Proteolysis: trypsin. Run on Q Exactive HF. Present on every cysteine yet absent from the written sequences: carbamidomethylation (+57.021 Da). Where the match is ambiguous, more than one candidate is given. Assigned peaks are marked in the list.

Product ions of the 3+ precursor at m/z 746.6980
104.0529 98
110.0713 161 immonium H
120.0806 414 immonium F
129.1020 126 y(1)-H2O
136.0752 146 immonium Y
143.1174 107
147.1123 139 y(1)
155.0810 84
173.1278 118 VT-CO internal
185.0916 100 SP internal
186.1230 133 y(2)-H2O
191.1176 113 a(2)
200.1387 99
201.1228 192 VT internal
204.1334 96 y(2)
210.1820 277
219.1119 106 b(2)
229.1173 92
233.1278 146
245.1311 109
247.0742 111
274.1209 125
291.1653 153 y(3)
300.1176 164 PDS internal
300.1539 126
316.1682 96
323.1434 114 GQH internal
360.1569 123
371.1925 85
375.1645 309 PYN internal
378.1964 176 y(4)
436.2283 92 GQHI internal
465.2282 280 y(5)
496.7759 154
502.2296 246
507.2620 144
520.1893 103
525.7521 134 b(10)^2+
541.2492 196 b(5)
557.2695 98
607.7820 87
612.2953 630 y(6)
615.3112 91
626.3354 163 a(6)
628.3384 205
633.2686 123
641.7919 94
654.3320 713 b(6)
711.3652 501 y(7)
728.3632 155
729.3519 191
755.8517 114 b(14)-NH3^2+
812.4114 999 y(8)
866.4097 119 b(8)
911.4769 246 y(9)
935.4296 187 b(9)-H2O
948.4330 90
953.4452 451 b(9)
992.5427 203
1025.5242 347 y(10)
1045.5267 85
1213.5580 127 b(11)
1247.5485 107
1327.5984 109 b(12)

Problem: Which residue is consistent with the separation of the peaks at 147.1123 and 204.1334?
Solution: For a gap of 57.0211, the match is glycine (G), with residue mass 57.0215.

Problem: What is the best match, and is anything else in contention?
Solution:
- FAGQHIPDSPYNVTVFSSSGK - confident, 99%

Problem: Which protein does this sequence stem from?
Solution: Filamin-A-like (LOC116305872, A0A6P8IWE9, Actinia tenebrosa), residues 2805 to 2825.